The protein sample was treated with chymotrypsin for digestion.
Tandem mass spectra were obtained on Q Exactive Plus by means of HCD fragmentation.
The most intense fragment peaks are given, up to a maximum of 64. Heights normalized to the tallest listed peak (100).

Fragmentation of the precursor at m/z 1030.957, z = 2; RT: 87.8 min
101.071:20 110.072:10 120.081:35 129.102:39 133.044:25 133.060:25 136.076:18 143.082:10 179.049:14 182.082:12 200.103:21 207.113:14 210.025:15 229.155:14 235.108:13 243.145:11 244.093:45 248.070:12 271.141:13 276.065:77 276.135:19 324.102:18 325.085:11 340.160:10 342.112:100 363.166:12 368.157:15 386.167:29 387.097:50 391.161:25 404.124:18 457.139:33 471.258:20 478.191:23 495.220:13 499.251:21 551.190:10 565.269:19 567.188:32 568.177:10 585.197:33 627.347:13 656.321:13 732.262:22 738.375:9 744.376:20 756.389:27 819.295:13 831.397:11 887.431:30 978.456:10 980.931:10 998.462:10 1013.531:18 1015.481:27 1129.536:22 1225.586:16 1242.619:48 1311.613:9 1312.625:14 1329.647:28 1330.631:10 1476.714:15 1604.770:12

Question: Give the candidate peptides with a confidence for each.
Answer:
* AAGADIKEMQNLSFQDC[Carbamidomethyl]Y (99%)

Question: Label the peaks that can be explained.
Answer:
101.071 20 Imm-Q
110.072 10 n/a
120.081 35 Imm-F
129.102 39 n/a
133.044 25 Imm-C(cam)
133.060 25 n/a
136.076 18 Imm-Y
143.082 10 b2+
179.049 14 n/a
182.082 12 y1+
200.103 21 b3+
207.113 14 internal SF-CO
210.025 15 n/a
229.155 14 n/a
235.108 13 internal SF
243.145 11 a4+
244.093 45 internal QD
248.070 12 internal DC[Carbamidomethyl]-CO
271.141 13 b4+
276.065 77 internal DC[Carbamidomethyl]
276.135 19 internal FQ
324.102 18 y2-H2O+
325.085 11 n/a
340.160 10 n/a
342.112 100 y2+
363.166 12 internal SFQ
368.157 15 b5-H2O+
386.167 29 b5+
387.097 50 n/a
391.161 25 internal FQD
404.124 18 internal QDC[Carbamidomethyl]
457.139 33 y3+
471.258 20 a6+
478.191 23 internal SFQD
495.220 13 n/a
499.251 21 b6+
551.190 10 internal FQDC[Carbamidomethyl]
565.269 19 b11++
567.188 32 y4-H2O+
568.177 10 n/a
585.197 33 y4+
627.347 13 b7+
656.321 13 b13-H2O++
732.262 22 y5+
738.375 9 b8-H2O+
744.376 20 n/a
756.389 27 b8+
819.295 13 y6+
831.397 11 n/a
887.431 30 b9+
978.456 10 n/a
980.931 10 n/a
998.462 10 b10-NH3+
1013.531 18 n/a
1015.481 27 b10+
1129.536 22 b11+
1225.586 16 b12-NH3+
1242.619 48 b12+
1311.613 9 n/a
1312.625 14 b13-NH3+
1329.647 28 b13+
1330.631 10 n/a
1476.714 15 b14+
1604.770 12 b15+

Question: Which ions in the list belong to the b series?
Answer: b2, b3, b4, b5, b6, b7, b8, b9, b10, b11, b12, b13, b14 and b15.

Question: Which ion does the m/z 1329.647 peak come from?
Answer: The peak at m/z 1329.647 is assigned to b13+, which represents the first 13 residues (AAGADIKEMQNLS), charge 1+.

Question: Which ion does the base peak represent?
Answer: Ion y2+ is the peak at m/z 342.112: the last 2 residues (CY), charge 1+.